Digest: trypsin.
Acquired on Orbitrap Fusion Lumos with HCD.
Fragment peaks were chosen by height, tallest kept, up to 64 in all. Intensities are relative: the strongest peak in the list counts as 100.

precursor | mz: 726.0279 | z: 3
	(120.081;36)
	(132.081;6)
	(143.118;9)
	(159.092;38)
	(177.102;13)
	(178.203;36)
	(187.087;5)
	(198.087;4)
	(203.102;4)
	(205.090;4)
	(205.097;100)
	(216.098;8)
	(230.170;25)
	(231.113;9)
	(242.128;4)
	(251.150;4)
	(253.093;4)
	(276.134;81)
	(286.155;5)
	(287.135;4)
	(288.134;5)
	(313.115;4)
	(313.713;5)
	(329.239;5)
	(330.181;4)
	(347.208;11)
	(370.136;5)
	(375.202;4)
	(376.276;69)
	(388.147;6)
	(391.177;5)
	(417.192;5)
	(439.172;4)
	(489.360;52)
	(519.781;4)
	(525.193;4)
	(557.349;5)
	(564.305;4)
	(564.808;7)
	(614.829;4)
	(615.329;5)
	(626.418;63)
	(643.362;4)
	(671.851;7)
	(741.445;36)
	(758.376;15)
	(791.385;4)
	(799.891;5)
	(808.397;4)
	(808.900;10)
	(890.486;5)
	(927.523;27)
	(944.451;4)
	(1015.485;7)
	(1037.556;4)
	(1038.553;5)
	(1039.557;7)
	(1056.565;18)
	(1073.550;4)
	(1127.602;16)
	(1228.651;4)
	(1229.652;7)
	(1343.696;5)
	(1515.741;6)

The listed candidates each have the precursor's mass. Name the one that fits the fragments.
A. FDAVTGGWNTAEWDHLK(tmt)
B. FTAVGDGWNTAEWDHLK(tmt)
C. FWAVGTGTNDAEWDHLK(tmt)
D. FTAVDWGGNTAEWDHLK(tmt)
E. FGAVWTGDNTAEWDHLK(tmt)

E: FGAVWTGDNTAEWDHLK(tmt).

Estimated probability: 99%
Fragment matches: 205.097 = b2, 276.134 = b3, 376.276 = y1, 626.418 = y3, 489.360 = y2, 159.092 = imm W, 741.445 = y4, 120.081 = imm F, 927.523 = y5, 230.170 = intact tag, 1056.565 = y6, 1127.602 = y7, 177.102 = a2, 347.208 = a4, 216.098 = internal NT, 671.851 = y9²⁺, 388.147 = internal TGDN, 313.713 = y3²⁺, 288.134 = internal WT, 799.891 = y12-NH3²⁺, 286.155 = internal VW, 615.329 = y8²⁺ M+1, 187.087 = b2-H2O, 1038.553 = y6-H2O, 287.135 = internal NTA, 1228.651 = y8, 564.305 = y7²⁺, 614.829 = y8²⁺, 198.087 = internal NT-H2O, 251.150 = internal HL, 439.172 = internal WDH, 808.397 = y12²⁺, 253.093 = internal DH, 519.781 = y6-H2O²⁺, 375.202 = b4